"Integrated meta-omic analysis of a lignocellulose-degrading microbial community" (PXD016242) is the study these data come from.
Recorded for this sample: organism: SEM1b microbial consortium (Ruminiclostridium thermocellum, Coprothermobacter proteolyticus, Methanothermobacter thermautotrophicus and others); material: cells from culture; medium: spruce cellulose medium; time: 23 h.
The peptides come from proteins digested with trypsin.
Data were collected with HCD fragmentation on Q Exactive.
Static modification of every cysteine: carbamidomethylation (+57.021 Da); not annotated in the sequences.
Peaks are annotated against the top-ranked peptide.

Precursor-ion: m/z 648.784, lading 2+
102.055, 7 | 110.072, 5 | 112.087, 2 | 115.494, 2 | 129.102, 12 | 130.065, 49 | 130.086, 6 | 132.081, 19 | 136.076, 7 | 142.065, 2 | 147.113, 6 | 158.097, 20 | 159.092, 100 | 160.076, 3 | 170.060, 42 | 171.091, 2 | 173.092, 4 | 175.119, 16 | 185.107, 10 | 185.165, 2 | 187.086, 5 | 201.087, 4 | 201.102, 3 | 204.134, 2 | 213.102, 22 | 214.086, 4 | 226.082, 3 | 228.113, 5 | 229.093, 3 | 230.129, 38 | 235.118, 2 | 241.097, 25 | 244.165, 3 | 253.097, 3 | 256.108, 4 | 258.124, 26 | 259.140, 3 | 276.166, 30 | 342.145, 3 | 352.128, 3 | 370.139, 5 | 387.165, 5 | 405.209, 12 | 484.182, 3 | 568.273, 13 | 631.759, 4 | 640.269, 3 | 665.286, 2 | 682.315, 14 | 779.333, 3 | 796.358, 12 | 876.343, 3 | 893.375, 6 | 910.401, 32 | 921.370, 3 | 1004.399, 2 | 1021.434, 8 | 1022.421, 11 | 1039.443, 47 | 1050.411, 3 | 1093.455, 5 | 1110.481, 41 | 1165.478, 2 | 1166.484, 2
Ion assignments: 102.055 (immonium E); 112.087 (immonium R-NH3); 136.076 (immonium Y); 159.092 (immonium W); 173.092 (int AE-CO); 175.119 (y1); 201.087 (int AE); 229.093 (int NN); 230.129 (a2); 258.124 (b2); 259.140 (y2-NH3); 276.166 (y2); 387.165 (b3); 405.209 (y3); 484.182 (b4-NH3); 568.273 (y4); 640.269 (prec-NH3^2); 665.286 (y5-NH3); 682.315 (y5); 779.333 (y6-NH3); 796.358 (y6); 893.375 (y7-NH3); 910.401 (y7); 1021.434 (y8-H2O); 1022.421 (y8-NH3); 1039.443 (y8); 1093.455 (y9-NH3); 1110.481 (y9)
Peptide matches:
* WAENNNYETR, probability 99%
Modified residues: none
Elemental formula: C55H77N17O20
Matched intensity: 61%
Backbone bonds with an ion: 9 of 9
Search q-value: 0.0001
From protein: Peptide chain release factor 2 (prfB, L7VLT0)
Protein positions: 126-135
Taxon: Thermoclostridium stercorarium
Order not shown by the fragments: none